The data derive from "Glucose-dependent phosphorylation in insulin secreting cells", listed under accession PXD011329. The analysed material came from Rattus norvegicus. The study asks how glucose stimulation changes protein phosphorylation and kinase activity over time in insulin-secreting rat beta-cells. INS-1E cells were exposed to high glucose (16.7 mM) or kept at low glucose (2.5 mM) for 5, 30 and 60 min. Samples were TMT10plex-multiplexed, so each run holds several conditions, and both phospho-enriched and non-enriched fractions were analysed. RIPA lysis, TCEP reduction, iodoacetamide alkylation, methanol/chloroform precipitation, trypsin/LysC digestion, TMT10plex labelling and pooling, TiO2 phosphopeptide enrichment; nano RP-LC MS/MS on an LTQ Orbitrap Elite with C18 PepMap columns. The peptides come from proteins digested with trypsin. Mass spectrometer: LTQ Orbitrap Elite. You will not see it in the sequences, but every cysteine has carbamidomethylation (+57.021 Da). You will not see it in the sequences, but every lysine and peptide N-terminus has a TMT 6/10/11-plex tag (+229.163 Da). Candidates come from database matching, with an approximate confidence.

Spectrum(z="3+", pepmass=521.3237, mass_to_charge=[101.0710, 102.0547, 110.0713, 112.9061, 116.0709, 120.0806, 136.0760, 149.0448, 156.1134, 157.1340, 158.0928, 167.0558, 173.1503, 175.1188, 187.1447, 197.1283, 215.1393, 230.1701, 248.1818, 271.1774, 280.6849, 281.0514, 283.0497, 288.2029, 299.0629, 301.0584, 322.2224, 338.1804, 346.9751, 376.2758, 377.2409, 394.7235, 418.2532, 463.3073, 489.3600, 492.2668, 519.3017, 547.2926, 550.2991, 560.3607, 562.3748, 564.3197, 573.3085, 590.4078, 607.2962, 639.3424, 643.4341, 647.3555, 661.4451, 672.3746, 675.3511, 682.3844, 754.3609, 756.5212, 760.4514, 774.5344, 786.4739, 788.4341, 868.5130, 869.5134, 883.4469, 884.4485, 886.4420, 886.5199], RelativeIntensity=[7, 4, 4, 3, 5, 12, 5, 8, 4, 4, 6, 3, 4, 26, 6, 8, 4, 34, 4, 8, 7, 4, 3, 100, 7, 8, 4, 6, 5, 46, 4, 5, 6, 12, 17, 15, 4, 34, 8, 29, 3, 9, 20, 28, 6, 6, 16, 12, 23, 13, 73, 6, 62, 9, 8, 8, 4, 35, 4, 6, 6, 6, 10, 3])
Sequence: STEQILATLK (prob. 0.99)
Modified residues: only the fixed ones; Formula: C64[13C]8H126N14[15N]2O21; Calculated monoisotopic mass: 1560.9493 Da; Mass error: +0.0 ppm; Bond coverage: 8 of 9; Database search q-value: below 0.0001; Source protein: Pre-mRNA-processing factor 19 (Prpf19, Q9JMJ4); Residues: 252-261; Residues the ladder does not order: S1-T2
Labelled peaks: y1 +K = 376.2758 | y2 +L = 489.3600 | y3 +T = 590.4078 | y4 +A = 661.4451 | y5 +L = 774.5344 | b2 +ST = 418.2532 | b3 +E = 547.2926 | b4 +Q = 675.3511 | b5 +I = 788.4341 | y4-H2O = 643.4341 | y4-H2O++ = 322.2224 | y5-H2O = 756.5212 | a3 = 519.3017 | a4 = 647.3555 | imm(Q) = 101.0710 | imm(E) = 102.0547 | whole tag = 230.1701